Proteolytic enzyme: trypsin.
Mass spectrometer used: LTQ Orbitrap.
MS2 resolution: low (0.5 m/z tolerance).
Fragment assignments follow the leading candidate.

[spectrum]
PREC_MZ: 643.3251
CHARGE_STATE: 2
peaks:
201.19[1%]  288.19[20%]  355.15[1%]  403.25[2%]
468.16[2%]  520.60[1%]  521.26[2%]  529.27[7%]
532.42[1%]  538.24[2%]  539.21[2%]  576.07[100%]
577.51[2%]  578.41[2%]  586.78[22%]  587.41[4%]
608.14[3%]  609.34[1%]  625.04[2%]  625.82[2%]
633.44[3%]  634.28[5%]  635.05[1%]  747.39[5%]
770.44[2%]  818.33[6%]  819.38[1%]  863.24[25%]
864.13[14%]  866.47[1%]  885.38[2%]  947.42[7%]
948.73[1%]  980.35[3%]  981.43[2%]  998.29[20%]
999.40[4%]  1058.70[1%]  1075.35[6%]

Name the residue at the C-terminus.
Arginine, R.

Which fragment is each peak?
y2+ = 288.19; y3+ = 403.25; b5-H2O+ = 521.26; y9-H2O++ = 529.27; y10++ = 586.78; y5+ = 633.44; prec-H2O++ = 634.28; y6+ = 747.39; y7+ = 818.33; y7+ isotope = 819.38; y8+ = 947.42; b9-H2O+ = 980.35; b9+ = 998.29; b9+ isotope = 999.40; y9+ = 1075.35

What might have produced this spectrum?
LPQEANTEDLR, probability 0.99

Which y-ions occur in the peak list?
y2, y3, y5, y6, y7, y8, y9 and y10.